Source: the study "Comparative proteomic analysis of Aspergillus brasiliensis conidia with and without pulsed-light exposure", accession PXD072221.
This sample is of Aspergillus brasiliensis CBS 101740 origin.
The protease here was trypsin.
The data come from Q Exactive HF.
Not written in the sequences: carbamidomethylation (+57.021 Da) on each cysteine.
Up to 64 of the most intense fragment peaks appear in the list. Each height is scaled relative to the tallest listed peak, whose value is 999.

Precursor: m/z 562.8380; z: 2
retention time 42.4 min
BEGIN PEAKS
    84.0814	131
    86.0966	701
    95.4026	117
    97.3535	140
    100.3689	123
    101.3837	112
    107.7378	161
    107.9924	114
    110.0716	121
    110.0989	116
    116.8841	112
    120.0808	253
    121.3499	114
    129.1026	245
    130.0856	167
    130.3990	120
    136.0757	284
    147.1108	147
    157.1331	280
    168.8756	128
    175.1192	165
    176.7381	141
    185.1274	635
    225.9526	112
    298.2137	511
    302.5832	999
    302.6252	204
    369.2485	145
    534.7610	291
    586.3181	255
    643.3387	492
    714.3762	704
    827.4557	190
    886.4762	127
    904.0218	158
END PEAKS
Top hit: ALLIAGPPSTGK - 99%
Molecular formula: C51H89N13O15 | Calculated mass: 1123.6601 Da | Intensity explained: 51% | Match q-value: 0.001 | Source protein: RuvB-like helicase (ASPBRDRAFT_193598, A0A1L9UTQ0) | Position in protein: 71-82 | Species: Aspergillus brasiliensis | Precursor neutral mass: 1123.661 Da | Order taken from the database: A1-L2, P7-G11
Fragment annotation: 147.1108: y1; 586.3181: y6; 643.3387: y7; 714.3762: y8; 827.4557: y9; 185.1274: b2; 298.2137: b3; 129.1026: y1-H2O; 130.0856: y1-NH3; 157.1331: a2; 84.0814: imm. K-NH3; 86.0966: imm. L/I